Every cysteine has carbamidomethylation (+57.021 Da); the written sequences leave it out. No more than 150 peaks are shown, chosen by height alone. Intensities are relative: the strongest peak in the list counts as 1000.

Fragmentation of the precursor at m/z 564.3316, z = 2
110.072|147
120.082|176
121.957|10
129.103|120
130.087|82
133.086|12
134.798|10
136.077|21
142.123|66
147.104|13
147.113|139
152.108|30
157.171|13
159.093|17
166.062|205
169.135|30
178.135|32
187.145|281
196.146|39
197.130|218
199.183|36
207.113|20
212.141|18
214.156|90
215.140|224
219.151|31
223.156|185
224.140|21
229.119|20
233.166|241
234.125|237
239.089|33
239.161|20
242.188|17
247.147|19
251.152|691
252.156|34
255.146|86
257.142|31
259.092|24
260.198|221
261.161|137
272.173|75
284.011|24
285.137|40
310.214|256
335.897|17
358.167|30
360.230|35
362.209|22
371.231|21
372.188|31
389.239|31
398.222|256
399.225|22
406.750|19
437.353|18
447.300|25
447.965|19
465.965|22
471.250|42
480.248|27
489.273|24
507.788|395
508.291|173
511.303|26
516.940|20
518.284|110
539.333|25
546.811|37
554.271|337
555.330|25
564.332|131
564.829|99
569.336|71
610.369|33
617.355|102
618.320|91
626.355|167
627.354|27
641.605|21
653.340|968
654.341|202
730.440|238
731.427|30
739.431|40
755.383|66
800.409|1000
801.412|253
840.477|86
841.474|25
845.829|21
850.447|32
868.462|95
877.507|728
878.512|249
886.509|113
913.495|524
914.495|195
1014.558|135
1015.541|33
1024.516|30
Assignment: LHFLVEELK, probability 99%
Modified residues: none; Chemical formula: C54H86N12O14; Calculated monoisotopic mass: 1126.6386 Da; Precursor mass error: +8.9 ppm; Intensity explained: 40%; Backbone bonds with an ion: 8 of 8; Source protein: Mitofusin-1 (MFN1, Q8IWA4); Position in protein: 261-269; Organism: Homo sapiens; Observed mass: 1126.649 Da; Order not shown by the fragments: none
Ions assigned: 877.507 y7, 251.152 b2, 507.788 y8^2, 398.222 b3, 878.512 y7 13C, 730.440 y6, 260.198 y2, 223.156 a2, 120.082 Imm-F, 508.291 y8^2 13C, 110.072 Imm-H, 147.113 y1, 1014.558 y8, 564.332 precursor^2, 129.103 y1-H2O, 518.284 y4, 617.355 y5, 564.829 precursor^2 13C, 868.462 b7, 130.087 y1-NH3, 471.250 internal LVEE, 360.230 internal FLV, 252.156 b2 13C, 610.369 b5, 850.447 b7-H2O, 389.239 y3, 511.303 b4, 555.330 precursor-H2O^2, 489.273 internal FLVE, 399.225 b3 13C, 371.231 y3-H2O, 247.147 b4-H2O^2, 242.188 y2-H2O

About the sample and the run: The material is from Homo sapiens. Dissociation method: HCD.